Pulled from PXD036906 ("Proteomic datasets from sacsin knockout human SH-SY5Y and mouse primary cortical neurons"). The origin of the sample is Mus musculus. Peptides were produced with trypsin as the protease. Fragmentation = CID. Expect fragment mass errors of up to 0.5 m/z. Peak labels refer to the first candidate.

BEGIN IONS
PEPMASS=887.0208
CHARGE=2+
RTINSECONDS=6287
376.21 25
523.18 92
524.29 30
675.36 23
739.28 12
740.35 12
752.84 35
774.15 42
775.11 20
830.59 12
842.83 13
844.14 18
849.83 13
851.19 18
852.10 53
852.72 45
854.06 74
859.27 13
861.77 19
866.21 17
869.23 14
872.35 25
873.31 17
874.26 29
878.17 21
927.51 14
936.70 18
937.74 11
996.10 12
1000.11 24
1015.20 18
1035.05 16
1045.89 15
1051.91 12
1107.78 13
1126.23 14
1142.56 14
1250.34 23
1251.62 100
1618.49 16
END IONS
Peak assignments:
376.21  y1 +K[TMT6plex]
523.18  y2 +F
739.28  y4 +TD
675.36  b4
774.15  b5 +V
878.17  prec-H2O^2
524.29  y2 iso1
775.11  b5 iso1
What it could be:
1. [TMT6plex]-LGFQVIFTDFK[TMT6plex] [98%]
Molecular formula: C81[13C]8H135N15[15N]2O20 | Calculated monoisotopic mass: 1772.0278 Da | Error: -0.4 ppm | Explained intensity: 26% | Cleavages seen: 5 of 10 | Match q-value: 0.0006 | Taxon: Mus musculus | Measured neutral mass: 1772.027 Da | Order not fixed by the main ion series: L1-Q4, I6-F7, T8-D9